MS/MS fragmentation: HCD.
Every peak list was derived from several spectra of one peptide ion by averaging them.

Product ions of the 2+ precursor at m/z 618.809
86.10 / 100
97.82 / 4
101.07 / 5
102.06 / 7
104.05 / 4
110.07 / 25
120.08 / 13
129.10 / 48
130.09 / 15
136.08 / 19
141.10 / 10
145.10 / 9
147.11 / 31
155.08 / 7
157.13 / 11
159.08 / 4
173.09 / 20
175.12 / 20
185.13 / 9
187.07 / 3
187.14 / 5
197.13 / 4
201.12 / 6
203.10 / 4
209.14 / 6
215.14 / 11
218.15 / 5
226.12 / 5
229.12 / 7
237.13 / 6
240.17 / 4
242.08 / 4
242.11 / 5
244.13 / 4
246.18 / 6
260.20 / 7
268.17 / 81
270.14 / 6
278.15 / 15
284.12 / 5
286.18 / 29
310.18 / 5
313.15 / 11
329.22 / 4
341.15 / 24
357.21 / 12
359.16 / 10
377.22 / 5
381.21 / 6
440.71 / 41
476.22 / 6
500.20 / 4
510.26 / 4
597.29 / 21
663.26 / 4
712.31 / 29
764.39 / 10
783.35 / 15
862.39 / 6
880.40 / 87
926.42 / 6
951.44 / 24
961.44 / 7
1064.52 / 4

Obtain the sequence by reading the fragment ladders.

A precursor at m/z 618.809 with charge 2+ means a neutral mass of 1235.603 Da.

The y series goes from the C-terminus, and its starting value is water plus a proton (19.018):
y1 147.11: +128.09 = K
y2 218.15: +71.04 = A
y3 381.21: +163.06 = Y
y4 510.26: +129.05 = E
y5 597.29: +87.03 = S
y6 712.31: +115.02 = a gap consistent with D
y7 783.35: +71.04 = A
y8 880.40: +97.05 = P
y9 951.44: +71.04 = A
y10 1064.52: +113.08 = L/I
Intact peptide (MH+) less the final y ion: 172.09 = a gap, perhaps A + T

b series, read from the N-terminus, starting from a proton (1.007):
b2 173.09: +172.08 = a gap, perhaps A + T
b3 286.18: +113.09 = L/I
b4 357.21: +71.03 = A

From these steps alone: [gap 172.08]LAPA[gap 115.02]SEYAK. L is written for L/I.

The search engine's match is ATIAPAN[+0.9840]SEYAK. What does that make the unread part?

Gap 172.08 -> AT (172.085)
Gap 115.02 -> N[+0.9840] (115.027)
Whole peptide: calculated 1235.603 Da, measured 1235.603.

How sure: very strong
Peaks accounted for:
| m/z | ion |
|---|---|
| 86.10 | L/I immonium |
| 102.06 | E immonium |
| 129.10 | y1-H2O |
| 130.09 | y1-NH3 |
| 136.08 | Y immonium |
| 145.10 | a2 |
| 147.11 | y1 |
| 155.08 | b2-H2O |
| 157.13 | int. IA-CO |
| 159.08 | int. AN[+0.9840]-CO |
| 173.09 | b2 |
| 185.13 | int. IA |
| 187.07 | int. AN[+0.9840] |
| 187.14 | int. TI-CO |
| 197.13 | int. TI-H2O |
| 201.12 | y2-NH3 |
| 215.14 | int. TI |
| 218.15 | y2 |
| 268.17 | b3-H2O |
| 284.12 | int. PAN[+0.9840] |
| 286.18 | b3 |
| 329.22 | a4 |
| 357.21 | b4 |
| 381.21 | y3 |
| 440.71 | y8++ |
| 476.22 | y9++ |
| 500.20 | int. PAN[+0.9840]SE |
| 510.26 | y4 |
| 597.29 | y5 |
| 663.26 | int. PAN[+0.9840]SEY |
| 712.31 | y6 |
| 783.35 | y7 |
| 862.39 | y8-H2O |
| 880.40 | y8 |
| 951.44 | y9 |
| 1064.52 | y10 |